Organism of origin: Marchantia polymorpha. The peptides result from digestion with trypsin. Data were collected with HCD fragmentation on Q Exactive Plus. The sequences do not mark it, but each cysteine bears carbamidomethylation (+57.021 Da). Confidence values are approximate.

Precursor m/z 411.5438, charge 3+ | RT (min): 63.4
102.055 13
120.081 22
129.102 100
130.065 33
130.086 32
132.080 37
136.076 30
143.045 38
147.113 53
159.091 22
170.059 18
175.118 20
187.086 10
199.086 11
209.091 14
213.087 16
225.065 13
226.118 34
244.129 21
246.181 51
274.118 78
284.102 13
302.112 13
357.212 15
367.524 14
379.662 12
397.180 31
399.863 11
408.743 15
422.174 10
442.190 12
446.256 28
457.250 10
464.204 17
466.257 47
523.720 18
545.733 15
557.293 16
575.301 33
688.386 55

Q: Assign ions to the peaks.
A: 102.06 is imm. E, 129.10 is y1-H2O, 130.09 is y1-NH3, 147.11 is y1, 159.09 is imm. W, 244.13 is DK internal, 246.18 is y2, 274.12 is a2, 284.10 is b2-H2O, 302.11 is b2, 357.21 is y3-H2O, 408.74 is y7^2, 446.26 is y4, 457.25 is y8-H2O^2, 466.26 is y8^2, 557.29 is y5-H2O, 575.30 is y5, 688.39 is y6

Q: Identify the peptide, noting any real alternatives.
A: {"DWDKLEAEVK": "99%"}